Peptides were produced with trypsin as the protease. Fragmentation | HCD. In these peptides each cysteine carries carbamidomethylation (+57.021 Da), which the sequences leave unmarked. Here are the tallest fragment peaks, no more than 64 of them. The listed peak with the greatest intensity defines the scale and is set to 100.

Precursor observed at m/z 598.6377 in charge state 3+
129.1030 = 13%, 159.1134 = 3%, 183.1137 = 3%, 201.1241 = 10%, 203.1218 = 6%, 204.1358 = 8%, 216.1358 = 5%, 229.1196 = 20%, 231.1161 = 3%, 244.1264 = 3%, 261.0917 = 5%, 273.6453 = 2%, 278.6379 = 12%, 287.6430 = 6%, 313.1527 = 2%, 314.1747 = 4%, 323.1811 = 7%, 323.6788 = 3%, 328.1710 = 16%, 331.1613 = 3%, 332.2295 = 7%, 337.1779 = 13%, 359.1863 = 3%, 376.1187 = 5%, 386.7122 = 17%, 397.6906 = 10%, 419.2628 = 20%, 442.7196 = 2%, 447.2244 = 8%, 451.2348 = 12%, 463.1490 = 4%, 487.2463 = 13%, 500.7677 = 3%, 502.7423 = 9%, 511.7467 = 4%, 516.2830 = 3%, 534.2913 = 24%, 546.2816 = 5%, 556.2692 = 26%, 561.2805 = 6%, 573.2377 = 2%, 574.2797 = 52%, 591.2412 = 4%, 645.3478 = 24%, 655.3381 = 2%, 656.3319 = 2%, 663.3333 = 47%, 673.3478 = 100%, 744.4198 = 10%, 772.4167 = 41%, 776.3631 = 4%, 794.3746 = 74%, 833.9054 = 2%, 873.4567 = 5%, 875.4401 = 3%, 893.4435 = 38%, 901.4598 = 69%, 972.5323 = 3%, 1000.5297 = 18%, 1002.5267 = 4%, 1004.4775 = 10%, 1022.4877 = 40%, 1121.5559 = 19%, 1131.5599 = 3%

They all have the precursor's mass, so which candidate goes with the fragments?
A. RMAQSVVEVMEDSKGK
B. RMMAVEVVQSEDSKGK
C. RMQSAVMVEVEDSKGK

Choice A, RMAQSVVEVMEDSKGK. Count the b and y ions that match: 27 for A, 6 for B and 12 for C.

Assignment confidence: high
Ions assigned:
129.1030	y1-H2O
201.1241	internal-VE-CO
203.1218	internal-VM-CO
204.1358	y2
216.1358	internal-SK
229.1196	internal-VE
231.1161	internal-VM
244.1264	b4^2
261.0917	internal-ME
278.6379	b5-H2O^2
287.6430	b5^2
313.1527	internal-DSK-H2O
328.1710	b6-H2O^2
331.1613	internal-DSK
332.2295	y3
337.1779	b6^2
359.1863	b3
376.1187	internal-MED
386.7122	b7^2
397.6906	y7^2
419.2628	y4
442.7196	b8-NH3^2
447.2244	y8^2
451.2348	b8^2
463.1490	internal-MEDS
487.2463	b4
500.7677	b9^2
502.7423	y9-H2O^2
511.7467	y9^2
516.2830	y5-H2O
534.2913	y5
546.2816	a5
556.2692	b5-H2O
561.2805	y10^2
574.2797	b5
655.3381	b6-H2O
663.3333	y6
673.3478	b6
744.4198	a7
772.4167	b7
776.3631	y7-H2O
794.3746	y7
875.4401	y8-H2O
893.4435	y8
901.4598	b8
972.5323	a9
1000.5297	b9
1004.4775	y9-H2O
1022.4877	y9
1121.5559	y10
1131.5599	b10